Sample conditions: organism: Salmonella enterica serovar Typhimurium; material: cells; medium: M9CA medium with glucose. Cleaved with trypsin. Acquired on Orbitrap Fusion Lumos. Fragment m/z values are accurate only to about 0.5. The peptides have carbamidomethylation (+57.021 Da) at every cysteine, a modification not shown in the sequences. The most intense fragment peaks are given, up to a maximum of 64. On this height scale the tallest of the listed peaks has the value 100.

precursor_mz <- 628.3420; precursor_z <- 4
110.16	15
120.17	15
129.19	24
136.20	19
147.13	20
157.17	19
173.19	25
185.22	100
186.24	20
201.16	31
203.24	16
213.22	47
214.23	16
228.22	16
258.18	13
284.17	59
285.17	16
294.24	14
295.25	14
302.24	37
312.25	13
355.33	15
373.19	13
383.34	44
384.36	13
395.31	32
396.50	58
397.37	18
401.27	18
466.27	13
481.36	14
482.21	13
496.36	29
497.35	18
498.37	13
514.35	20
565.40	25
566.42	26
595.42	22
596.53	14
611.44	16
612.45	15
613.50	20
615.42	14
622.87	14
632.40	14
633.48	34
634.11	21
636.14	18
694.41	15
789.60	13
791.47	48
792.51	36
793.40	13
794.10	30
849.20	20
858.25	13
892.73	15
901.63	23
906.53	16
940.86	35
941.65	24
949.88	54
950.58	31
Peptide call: VIAETVPSQTTLHLTQPEAVTFK, 0.99
Mods: none
Calculated monoisotopic mass: 2509.3428 Da
Explained intensity: 44%
Bond coverage: 11 of 22
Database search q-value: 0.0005
Precursor neutral mass: 2509.339 Da
Order not fixed by the main ion series: V1-I2, E4-T5, P7-L12, H13-Q16, A19-V20
Assignments: y1 = 147.13, y2 = 294.24, y3 = 395.31, y5 = 565.40, y6 = 694.41, y7 = 791.47, y7++ = 396.50, y11++ = 636.14, y17++ = 949.88, y17+++ = 633.48, b2 = 213.22, b3 = 284.17, b5 = 514.35, b6 = 613.50, y1-H2O = 129.19, b5-H2O = 496.36, b6-H2O = 595.42, a2 = 185.22, imm H = 110.16, imm F = 120.17